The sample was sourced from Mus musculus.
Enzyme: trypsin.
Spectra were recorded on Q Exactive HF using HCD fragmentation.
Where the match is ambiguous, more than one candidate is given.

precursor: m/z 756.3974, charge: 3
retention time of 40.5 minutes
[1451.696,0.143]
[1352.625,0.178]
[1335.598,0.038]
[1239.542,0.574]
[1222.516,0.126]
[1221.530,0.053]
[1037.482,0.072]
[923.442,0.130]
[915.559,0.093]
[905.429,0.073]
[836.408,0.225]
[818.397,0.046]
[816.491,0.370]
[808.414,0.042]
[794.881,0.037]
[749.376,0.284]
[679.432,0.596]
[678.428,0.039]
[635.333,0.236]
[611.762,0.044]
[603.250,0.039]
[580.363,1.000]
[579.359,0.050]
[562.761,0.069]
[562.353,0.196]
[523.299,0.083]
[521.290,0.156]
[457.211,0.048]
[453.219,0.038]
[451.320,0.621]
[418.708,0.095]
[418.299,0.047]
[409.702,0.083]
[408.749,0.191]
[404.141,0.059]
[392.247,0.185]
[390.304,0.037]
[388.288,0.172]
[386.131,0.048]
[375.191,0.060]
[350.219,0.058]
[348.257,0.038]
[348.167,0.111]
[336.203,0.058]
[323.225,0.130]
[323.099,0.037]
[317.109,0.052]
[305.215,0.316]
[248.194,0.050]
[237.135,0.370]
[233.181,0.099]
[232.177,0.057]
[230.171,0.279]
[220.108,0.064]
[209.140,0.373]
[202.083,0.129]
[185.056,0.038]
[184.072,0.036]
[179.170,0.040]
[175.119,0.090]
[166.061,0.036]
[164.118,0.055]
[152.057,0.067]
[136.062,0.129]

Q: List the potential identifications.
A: [+304.2071]-SENNSSNSDIVHVEK[+304.2071] (99%)

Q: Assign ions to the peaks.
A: 580.363 = y2, 451.320 = y1, 679.432 = y3, 1239.542 = b9, 209.140 = internal VH-CO, 237.135 = internal VH, 816.491 = y4, 305.215 = tag ion, 749.376 = b4, 635.333 = b3, 836.408 = b5, 562.353 = y2-H2O, 408.749 = y4^2, 392.247 = b1, 1352.625 = b10, 521.290 = b2, 1451.696 = b11, 923.442 = b6, 202.083 = internal NS, 1222.516 = b9-NH3, 915.559 = y5, 905.429 = b6-H2O, 1037.482 = b7, 404.141 = internal SNSD, 350.219 = internal IVH, 336.203 = internal VHV, 1221.530 = b9-H2O, 317.109 = internal NSD, 818.397 = b5-H2O, 808.414 = y12-NH3^2, 1335.598 = b10-NH3, 794.881 = b12^2, 184.072 = internal NS-H2O

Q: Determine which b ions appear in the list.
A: b1, b2, b3, b4, b5, b6, b7, b9, b10, b11 and b12.

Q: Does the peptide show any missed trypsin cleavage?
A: There are none.

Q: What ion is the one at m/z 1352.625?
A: The peak at m/z 1352.625 is the ion b10, which here means the first 10 residues (SENNSSNSDI), charge 1+.

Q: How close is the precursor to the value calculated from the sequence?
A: The m/z should be 756.3968 in theory, so the error is +0.8 ppm.